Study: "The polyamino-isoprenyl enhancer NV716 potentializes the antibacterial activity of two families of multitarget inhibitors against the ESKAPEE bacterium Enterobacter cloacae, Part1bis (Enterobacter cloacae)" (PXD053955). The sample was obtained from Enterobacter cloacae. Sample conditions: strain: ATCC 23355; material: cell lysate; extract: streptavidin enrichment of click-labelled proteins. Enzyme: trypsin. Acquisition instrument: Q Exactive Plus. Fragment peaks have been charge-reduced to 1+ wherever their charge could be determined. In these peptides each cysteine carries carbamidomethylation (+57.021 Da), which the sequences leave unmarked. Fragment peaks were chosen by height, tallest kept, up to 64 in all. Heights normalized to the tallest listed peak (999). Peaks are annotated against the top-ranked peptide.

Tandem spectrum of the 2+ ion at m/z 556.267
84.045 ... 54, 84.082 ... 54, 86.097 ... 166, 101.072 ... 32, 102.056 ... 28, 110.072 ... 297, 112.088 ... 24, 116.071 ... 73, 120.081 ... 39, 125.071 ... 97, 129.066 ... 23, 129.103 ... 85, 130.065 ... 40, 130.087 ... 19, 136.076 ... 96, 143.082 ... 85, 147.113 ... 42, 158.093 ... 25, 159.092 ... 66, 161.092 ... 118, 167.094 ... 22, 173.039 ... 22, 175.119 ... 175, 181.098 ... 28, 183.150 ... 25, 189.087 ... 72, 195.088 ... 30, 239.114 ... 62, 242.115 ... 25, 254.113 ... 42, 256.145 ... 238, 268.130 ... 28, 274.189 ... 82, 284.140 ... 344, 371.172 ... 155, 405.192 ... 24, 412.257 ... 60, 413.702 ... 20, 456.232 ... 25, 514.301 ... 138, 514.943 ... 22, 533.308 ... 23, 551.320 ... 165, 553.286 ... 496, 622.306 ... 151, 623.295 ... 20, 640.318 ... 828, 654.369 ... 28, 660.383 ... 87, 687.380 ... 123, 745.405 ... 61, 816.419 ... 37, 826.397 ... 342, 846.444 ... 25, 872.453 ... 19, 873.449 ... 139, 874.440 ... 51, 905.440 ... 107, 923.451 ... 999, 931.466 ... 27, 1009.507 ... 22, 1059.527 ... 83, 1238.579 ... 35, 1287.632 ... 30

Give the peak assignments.
923.451  y8
640.318  y6
553.286  y5
284.140  internal PW
826.397  y7
110.072  H immonium
256.145  internal PW-CO
175.119  y1
371.172  internal PWS
622.306  y6-H2O
161.092  a2
905.440  y8-H2O
189.087  b2
159.092  W immonium
195.088  internal GH
268.130  b3-H2O
242.115  internal PSG
456.232  y4
158.093  y1-NH3
112.088  R-NH3 immonium
405.192  y7-NH3 2+
167.094  internal GH-CO
623.295  y6-NH3
413.702  y7 2+

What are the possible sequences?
{"STPWSPSGHR": "99%"}

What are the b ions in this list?
b2.

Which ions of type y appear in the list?
y1, y4, y5, y6, y7 and y8.

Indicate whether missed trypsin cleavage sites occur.
The peptide contains none.